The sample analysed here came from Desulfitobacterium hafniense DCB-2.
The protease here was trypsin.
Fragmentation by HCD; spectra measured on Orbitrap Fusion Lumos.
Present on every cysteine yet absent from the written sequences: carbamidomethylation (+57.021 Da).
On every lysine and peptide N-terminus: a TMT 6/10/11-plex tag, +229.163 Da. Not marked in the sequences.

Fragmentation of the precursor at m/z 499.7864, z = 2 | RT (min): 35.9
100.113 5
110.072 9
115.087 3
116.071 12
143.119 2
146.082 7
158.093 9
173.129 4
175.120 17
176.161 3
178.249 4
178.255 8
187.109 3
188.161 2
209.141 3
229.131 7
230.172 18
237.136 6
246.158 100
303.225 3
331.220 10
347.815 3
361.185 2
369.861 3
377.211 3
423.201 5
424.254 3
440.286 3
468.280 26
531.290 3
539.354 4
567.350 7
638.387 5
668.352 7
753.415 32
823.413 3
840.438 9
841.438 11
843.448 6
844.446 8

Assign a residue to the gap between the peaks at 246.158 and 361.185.
The match is aspartate (D): gap 115.027, residue mass 115.027.

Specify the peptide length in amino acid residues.
A total of 7 residues.

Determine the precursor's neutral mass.
The neutral mass is 997.558 Da, from (m/z − 1.00728) × 2.

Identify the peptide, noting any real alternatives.
THVADAR - 99%

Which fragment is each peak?
110.072 imm(H)
158.093 y_1-17
175.120 y_1
209.141 HV-28 internal
229.131 y_2-17
230.172 intact tag
237.136 HV internal
246.158 y_2
303.225 a_1
331.220 b_1
361.185 y_3
377.211 b_5(2+)
423.201 HVAD internal
440.286 a_2
468.280 b_2
531.290 y_5
539.354 a_3
567.350 b_3
638.387 b_4
668.352 y_6
753.415 b_5